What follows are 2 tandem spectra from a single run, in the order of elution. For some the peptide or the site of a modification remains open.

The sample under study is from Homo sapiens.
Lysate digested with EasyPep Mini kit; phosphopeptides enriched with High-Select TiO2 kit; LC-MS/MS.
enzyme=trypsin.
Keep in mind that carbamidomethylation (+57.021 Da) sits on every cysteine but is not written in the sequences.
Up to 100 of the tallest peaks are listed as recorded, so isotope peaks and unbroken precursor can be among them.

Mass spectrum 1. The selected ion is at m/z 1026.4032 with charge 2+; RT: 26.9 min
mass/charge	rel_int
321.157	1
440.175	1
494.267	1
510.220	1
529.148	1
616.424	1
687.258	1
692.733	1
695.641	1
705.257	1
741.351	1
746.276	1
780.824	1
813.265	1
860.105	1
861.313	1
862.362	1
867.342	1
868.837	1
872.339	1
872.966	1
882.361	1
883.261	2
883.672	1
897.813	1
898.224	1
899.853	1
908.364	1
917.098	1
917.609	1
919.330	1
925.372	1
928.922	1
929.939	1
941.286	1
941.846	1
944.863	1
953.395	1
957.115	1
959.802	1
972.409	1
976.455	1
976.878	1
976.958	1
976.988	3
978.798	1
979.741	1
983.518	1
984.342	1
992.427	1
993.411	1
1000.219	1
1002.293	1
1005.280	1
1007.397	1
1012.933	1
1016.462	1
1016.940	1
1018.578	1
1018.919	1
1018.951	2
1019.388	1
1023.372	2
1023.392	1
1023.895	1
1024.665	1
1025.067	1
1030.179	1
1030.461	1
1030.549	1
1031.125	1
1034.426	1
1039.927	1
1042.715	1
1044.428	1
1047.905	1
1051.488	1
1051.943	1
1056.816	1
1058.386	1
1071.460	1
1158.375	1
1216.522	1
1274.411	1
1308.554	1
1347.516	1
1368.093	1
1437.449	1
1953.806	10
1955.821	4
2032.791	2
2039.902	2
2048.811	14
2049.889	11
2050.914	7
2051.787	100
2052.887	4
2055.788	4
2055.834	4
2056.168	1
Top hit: VASETHS(+79.97)EGSEY(+79.97)EELPK
Conf.: 10%
Could also be: VASETHSEGS(+79.97)EY(+79.97)EELPK (10%); VAS(+79.97)ETHSEGS(+79.97)EYEELPK (5%); VASETHS(+79.97)EGS(+79.97)EYEELPK (5%); none of these (70%)
Same sequence; the site is what is uncertain.
Peak labels (top candidate): y14 2+ 897.813, y16 2+ 976.878, b12 1437.449, y11-H2O 2+ 705.257, p 2051.787

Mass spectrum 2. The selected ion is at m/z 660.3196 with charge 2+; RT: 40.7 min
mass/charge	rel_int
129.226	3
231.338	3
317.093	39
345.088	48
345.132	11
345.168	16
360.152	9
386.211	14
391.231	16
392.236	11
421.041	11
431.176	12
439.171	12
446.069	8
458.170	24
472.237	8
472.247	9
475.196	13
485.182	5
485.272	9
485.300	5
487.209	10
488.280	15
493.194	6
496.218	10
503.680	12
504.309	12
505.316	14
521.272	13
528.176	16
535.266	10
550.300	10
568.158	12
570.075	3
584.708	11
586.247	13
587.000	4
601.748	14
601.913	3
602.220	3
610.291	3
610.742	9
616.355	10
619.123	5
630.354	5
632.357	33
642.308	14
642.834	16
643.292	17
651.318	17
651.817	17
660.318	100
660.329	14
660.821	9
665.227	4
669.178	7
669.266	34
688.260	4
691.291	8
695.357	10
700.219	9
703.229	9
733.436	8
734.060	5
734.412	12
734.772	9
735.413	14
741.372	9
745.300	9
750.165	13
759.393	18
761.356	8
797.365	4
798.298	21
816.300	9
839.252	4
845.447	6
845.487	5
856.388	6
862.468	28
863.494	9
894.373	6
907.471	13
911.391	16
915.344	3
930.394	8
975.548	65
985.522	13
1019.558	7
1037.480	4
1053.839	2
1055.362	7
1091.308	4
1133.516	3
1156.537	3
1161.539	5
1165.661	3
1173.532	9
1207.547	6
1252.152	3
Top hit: TY(+79.97)IQTELPFK
Conf.: 99%
Could also be: n/a
Chemical formula: C59H91N12O20P
Calculated monoisotopic mass: 1318.6210 Da
Intensity explained: 41%
Peak labels: y3 391.231, y4 504.309, y6 734.412, y7 862.468, y8 975.548, y8 2+ 488.280, b2 345.088, b3 458.170, b9 1173.532, y7-NH3 845.447, b5-H2O 669.266, b6-H2O 798.298, b7-H2O 911.391, a2 317.093, p-H2O 2+ 651.318, p 2+ 660.318, int(Y(+79.97)IQ) 485.182, p-H2O 2+ 13C 651.817, p 2+ 13C 660.821